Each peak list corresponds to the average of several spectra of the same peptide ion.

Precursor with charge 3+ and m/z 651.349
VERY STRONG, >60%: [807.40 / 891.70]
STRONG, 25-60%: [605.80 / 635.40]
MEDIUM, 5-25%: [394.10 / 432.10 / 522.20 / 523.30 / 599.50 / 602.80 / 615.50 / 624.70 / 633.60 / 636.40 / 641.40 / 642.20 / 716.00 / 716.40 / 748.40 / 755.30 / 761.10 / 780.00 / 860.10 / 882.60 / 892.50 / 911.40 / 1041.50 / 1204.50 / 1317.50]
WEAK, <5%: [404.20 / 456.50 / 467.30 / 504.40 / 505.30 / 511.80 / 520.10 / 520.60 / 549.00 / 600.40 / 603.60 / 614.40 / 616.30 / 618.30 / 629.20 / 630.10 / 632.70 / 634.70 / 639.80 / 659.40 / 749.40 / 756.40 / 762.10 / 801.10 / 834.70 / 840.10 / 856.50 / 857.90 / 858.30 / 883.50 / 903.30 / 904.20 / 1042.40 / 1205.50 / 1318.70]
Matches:
* AVGGFPLLTGQYLIQC(cam)SK (99%)
Mods: carbamidomethylation on C16; Chemical formula: C89H142N22O25S; Monoisotopic mass: 1951.0237 Da; Residues whose order the peaks leave open: A1-V2, G3-F5, P6-L7, G10-Q11, C16-K18
Peak identities: {"394.10": "y3", "432.10": "b5", "522.20": "y4", "523.30": "y4 iso1", "599.50": "y10++", "602.80": "b12++", "635.40": "y5", "636.40": "y5 iso1", "642.20": "b7", "659.40": "b13++", "716.00": "b14++", "748.40": "y6", "749.40": "y6 iso1", "755.30": "b8", "756.40": "b8 iso1", "761.10": "y13++", "780.00": "b15++", "856.50": "b9", "882.60": "y16-H2O++", "891.70": "y16++", "911.40": "y7", "1041.50": "b11", "1042.40": "b11 iso1", "1204.50": "b12", "1205.50": "b12 iso1", "1317.50": "b13", "1318.70": "b13 iso1"}

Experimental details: The specimen is from Rattus norvegicus. Tandem mass spectra were obtained by CID. Fragment tolerance: 0.5 m/z.